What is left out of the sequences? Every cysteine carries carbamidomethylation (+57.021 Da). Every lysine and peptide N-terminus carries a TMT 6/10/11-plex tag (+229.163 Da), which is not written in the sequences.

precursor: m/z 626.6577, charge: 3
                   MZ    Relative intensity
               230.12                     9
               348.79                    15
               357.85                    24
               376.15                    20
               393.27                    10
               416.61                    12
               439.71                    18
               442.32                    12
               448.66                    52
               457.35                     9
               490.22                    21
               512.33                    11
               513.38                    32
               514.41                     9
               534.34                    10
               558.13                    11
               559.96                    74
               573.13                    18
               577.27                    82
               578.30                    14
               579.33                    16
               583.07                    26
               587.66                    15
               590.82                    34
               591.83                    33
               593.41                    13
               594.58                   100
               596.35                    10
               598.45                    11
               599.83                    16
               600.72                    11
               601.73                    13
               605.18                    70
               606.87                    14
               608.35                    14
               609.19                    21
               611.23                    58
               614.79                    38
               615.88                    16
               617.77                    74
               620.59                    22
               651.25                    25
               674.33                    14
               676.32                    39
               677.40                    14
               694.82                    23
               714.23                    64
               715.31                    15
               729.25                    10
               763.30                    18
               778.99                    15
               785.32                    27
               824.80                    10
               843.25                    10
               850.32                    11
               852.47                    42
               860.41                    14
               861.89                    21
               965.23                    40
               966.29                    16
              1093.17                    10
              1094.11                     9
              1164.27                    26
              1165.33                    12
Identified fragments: 357.85 (y6++), 393.27 (y7++), 442.32 (b2), 457.35 (y8++), 490.22 (y4), 513.38 (b3), 514.41 (b3 13C), 558.13 (y10++), 577.27 (y5), 578.30 (y5 13C), 583.07 (b9++), 601.73 (y11++), 620.59 (precursor-H2O+++), 651.25 (b10++), 676.32 (b4), 677.40 (b4 13C), 694.82 (b11++), 714.23 (y6), 715.31 (y6 13C), 763.30 (b5), 778.99 (b13-H2O++), 785.32 (y7), 850.32 (b6), 852.47 (b14++), 965.23 (b7), 966.29 (b7 13C)
Peptide call: LVAYSSDQAHSSVER
Probability: 99%
PTMs: only the fixed ones
Intensity explained: 40%
Organism: Homo sapiens

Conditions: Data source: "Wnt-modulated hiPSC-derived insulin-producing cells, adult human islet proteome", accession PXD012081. In terms of species, the sample is from Homo sapiens. Sample conditions: run type: fraction series; material: hiPSC-derived pancreatic endocrine cells and adult pancreatic islets (mixed in TMT pool); extract: basic pH reversed-phase peptide fraction. The digest was prepared with trypsin. Acquisition: CID on Orbitrap Fusion. Fragment tolerance: 0.5 m/z.